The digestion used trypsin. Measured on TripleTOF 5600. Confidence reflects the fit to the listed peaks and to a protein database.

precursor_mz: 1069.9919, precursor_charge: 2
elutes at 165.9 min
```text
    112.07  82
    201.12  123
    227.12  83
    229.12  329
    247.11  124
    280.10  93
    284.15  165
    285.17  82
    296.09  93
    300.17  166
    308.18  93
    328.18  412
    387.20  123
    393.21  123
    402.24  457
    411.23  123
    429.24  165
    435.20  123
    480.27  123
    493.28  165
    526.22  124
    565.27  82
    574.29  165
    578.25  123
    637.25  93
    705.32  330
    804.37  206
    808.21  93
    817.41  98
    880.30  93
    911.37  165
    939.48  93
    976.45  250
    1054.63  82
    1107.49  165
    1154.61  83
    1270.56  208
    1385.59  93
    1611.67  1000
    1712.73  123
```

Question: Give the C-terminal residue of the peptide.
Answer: Arginine [R].

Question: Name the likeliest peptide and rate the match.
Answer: VEVVTPEDYMGDVMGDLNR
Confidence in the match: secure

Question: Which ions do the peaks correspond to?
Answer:
ion	m/z
b2	229.12
b3	328.18
y3	402.24
int EVVT	429.24
y5	574.29
y9	976.45
y10	1107.49
y11	1270.56
y12	1385.59
y14	1611.67
y15	1712.73